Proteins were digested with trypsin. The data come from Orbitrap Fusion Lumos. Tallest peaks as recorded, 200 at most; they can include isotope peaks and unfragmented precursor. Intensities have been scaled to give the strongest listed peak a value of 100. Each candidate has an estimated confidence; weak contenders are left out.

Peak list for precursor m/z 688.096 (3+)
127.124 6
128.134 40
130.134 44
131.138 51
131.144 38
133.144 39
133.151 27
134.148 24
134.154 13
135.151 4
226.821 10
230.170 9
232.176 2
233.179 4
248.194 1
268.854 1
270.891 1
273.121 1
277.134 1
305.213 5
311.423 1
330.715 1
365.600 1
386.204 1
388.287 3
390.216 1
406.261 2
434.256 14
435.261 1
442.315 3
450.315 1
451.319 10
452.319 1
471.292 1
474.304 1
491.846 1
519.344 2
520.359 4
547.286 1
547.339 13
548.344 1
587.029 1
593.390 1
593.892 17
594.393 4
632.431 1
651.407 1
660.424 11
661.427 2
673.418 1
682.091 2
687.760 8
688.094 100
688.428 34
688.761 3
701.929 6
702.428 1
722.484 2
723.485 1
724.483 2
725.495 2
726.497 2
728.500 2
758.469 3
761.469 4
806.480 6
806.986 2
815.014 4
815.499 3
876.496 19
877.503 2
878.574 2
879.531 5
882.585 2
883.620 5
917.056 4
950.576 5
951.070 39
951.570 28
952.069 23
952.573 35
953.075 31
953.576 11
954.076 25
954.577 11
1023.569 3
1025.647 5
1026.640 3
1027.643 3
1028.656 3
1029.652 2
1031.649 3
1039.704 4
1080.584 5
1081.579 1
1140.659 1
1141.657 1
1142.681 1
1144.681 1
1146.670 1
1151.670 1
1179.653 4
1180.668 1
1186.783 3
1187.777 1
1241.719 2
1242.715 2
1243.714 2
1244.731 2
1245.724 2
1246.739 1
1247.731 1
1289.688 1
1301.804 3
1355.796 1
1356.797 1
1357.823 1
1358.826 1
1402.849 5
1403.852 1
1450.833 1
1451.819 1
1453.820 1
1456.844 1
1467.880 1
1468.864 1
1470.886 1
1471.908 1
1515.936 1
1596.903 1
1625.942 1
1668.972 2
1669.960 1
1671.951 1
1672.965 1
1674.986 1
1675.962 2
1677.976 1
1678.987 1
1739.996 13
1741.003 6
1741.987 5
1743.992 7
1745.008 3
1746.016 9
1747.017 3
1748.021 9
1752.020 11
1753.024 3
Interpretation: (tmtpro)-ELITDFGVK(tmtpro)K(tmtpro) (very strong, 99%)
Modifications: a TMTpro tag on the N-terminus, a TMTpro tag on K9 and a TMTpro tag on K10 | Formula: C77[13C]21H163N15[15N]6O25 | Calculated mass: 2061.2656 Da | Bonds covered: 9 of 9 | Measured neutral mass: 2061.266 Da | Order not fixed by the main ion series: none
Ions assigned:
127.124 → reporter
128.134 → reporter
130.134 → reporter
131.138 → reporter
131.144 → reporter
133.144 → reporter
133.151 → reporter
134.148 → reporter
134.154 → reporter
135.151 → reporter
305.213 → whole tag
406.261 → a1
434.256 → b1
435.261 → b1 13C
442.315 → y2++
451.319 → y1
452.319 → y1 13C
491.846 → y3++
519.344 → a2
520.359 → y4++
547.339 → b2
548.344 → b2 13C
593.892 → y5++
594.393 → y5++ 13C
632.431 → a3
651.407 → y6++
660.424 → b3
661.427 → b3 13C
682.091 → precursor-H2O+++
688.094 → precursor+++
688.428 → precursor+++ 13C
688.761 → precursor+++ 13C2
701.929 → y7++
702.428 → y7++ 13C
758.469 → y8++
761.469 → b4
806.480 → b9++
806.986 → b9++ 13C
815.014 → y9++
876.496 → b5
877.503 → b5 13C
883.620 → y2
1023.569 → b6
1039.704 → y4
1080.584 → b7
1081.579 → b7 13C
1179.653 → b8
1186.783 → y5
1187.777 → y5 13C
1301.804 → y6
1402.849 → y7
1403.852 → y7 13C
1515.936 → y8